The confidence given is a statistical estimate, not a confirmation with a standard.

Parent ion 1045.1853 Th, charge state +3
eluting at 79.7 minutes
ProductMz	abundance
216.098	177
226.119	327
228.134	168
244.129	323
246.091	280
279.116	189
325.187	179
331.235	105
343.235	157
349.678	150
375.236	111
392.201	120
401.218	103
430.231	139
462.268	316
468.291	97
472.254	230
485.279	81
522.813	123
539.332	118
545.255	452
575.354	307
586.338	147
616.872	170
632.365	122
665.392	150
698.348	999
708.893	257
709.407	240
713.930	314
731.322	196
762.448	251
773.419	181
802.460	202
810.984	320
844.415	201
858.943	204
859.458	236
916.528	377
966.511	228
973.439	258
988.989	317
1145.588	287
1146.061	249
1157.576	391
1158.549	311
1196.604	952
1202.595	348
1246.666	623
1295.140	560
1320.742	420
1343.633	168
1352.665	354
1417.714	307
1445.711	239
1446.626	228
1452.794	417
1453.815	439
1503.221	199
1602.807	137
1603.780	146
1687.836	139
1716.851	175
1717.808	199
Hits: {"KDSVDGELEALMENGEGLSDKNQVLSLSR": 0.99}
Mods: none
Calculated mass: 3132.5245 Da
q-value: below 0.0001
Protein: Histone-lysine N-methyltransferase SETD2 (Setd2, E9Q5F9)
Position in protein: 1686-1714
Organism: Mus musculus
Observed mass: 3132.534 Da
Peaks accounted for: 226.119 -> b2-H2O, 228.134 -> internal QV, 244.129 -> b2, 375.236 -> y3, 430.231 -> b4, 462.268 -> y4, 522.813 -> y9²⁺, 545.255 -> b5, 575.354 -> y5, 708.893 -> y13²⁺, 731.322 -> b7, 773.419 -> y14²⁺, 844.415 -> b8, 858.943 -> y16²⁺, 916.528 -> y8, 973.439 -> b9, 988.989 -> y18²⁺, 1145.588 -> y21²⁺, 1157.576 -> b11, 1246.666 -> y11, 1295.140 -> y24²⁺, 1343.633 -> y25-H2O²⁺, 1352.665 -> y25²⁺, 1445.711 -> y27²⁺, 1503.221 -> y28²⁺

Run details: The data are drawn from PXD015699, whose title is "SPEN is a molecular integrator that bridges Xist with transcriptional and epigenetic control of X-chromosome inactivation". Source species: Mus musculus. The sample: material: nuclear extract; extract: GFP-trap immunoprecipitate. The peptides result from digestion with trypsin. Fragmentation: HCD; instrument: Q Exactive HF-X.